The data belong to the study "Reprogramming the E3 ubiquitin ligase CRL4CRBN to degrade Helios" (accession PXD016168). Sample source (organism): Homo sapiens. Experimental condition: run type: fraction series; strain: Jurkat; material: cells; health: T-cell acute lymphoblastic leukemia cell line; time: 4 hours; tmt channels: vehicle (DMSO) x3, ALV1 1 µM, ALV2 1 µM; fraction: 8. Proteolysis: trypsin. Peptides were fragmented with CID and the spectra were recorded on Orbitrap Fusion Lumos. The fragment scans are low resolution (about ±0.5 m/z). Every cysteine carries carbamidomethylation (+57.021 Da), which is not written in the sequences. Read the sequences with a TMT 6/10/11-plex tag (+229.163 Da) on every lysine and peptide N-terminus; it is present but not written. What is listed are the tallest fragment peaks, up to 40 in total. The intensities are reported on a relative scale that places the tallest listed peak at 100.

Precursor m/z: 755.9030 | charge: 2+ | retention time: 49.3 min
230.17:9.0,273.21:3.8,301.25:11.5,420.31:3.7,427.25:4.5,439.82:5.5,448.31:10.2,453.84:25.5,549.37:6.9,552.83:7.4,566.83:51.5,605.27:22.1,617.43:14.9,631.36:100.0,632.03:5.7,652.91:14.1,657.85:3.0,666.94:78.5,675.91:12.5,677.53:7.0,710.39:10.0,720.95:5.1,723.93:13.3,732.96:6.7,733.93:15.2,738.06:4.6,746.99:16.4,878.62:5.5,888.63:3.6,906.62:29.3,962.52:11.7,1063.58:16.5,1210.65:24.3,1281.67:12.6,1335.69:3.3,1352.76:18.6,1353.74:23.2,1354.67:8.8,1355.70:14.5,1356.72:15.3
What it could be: {"AFTKPEEAC": "near certain"}
Modified residues: only the fixed ones
Mass error: +0.8 ppm
Share of listed intensity explained: 64%
Cleavages seen: 7 of 8
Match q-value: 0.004
Species: Homo sapiens
Observed mass: 1509.791 Da
Peptide ends: one end was not made by the enzyme
Fragment matches: a1 at 273.21; b1 at 301.25; a2 at 420.31; b2 at 448.31; b4^2 at 453.84; b3 at 549.37; b6^2 at 566.83; y5 at 605.27; b7^2 at 631.36; b8^2 at 666.94; prec-H2O^2 at 746.99; a4 at 878.62; b4-H2O at 888.63; b4 at 906.62; y6 at 962.52; y7 at 1063.58; y8 at 1210.65